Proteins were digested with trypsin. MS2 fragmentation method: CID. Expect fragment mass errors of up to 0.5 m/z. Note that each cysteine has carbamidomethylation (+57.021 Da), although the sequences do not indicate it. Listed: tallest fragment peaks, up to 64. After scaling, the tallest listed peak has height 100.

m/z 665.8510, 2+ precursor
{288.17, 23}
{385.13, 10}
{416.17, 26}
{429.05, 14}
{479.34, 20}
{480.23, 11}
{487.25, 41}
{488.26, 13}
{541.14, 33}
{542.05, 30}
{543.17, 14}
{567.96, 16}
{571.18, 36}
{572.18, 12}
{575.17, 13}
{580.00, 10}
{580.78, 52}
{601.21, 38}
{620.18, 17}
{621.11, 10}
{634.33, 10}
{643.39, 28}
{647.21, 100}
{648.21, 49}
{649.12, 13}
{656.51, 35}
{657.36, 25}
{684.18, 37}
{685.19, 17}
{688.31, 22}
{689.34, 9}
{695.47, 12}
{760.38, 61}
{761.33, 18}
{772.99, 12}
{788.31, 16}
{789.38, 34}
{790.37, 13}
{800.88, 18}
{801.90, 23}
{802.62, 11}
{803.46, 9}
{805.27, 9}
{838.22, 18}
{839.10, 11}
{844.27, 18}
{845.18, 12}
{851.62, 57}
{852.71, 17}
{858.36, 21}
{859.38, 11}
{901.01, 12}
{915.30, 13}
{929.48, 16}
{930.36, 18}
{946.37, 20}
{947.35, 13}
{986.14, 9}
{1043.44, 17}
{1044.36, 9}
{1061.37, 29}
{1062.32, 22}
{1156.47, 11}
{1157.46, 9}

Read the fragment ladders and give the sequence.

Neutral precursor mass: 1329.687 Da, from m/z 665.8510 at charge 2+.

y series, read from the C-terminus, beginning at water plus a proton (19.018):
y2 288.17: +269.15 = maybe L/I + R; order not shown
y3 416.17: +128.00 = K/Q
y4 487.25: +71.08 = A
y5 647.21: +159.96 = C(+57.02)
y6 760.38: +113.17 = L/I
y7 946.37: +185.99 = W
y8 1061.37: +115.00 = D
Last y ion to whole peptide (MH+): 269.32 = maybe L/I + R; order not shown

b fragments, read from the N-terminus, starting with one proton (1.007):
b 385.13: +384.12 = residues left unassigned
b 571.18: +186.05 = W
b 684.18: +113.00 = L/I
b 844.27: +160.09 = C(+57.02)
b 915.30: +71.03 = A
b 1043.44: +128.14 = K/Q
b 1156.47: +113.03 = L/I
From the last b ion up to MH+ less water: 156.21 = R

Together the steps give [269.32]DWLCA(K/Q)LR, with each open stretch written as its mass. L is written for L/I.

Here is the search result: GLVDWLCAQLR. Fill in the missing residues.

GLV accounts for the 269.32 gap (calc. 269.174).
Total: 1329.686 Da calculated, 1329.687 Da from the precursor.

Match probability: 99%
Identified fragments:
mz,ion
288.17,y2
416.17,y3
487.25,y4
647.21,y5
760.38,y6
946.37,y7
1061.37,y8
580.78,y9++
385.13,b4
571.18,b5
684.18,b6
844.27,b7
915.30,b8
1043.44,b9
1156.47,b10
656.51,precursor-H2O++
488.26,y4 M+1
572.18,b5 M+1
648.21,y5 M+1
685.19,b6 M+1
761.33,y6 M+1
845.18,b7 M+1
947.35,y7 M+1
1062.32,y8 M+1
1157.46,b10 M+1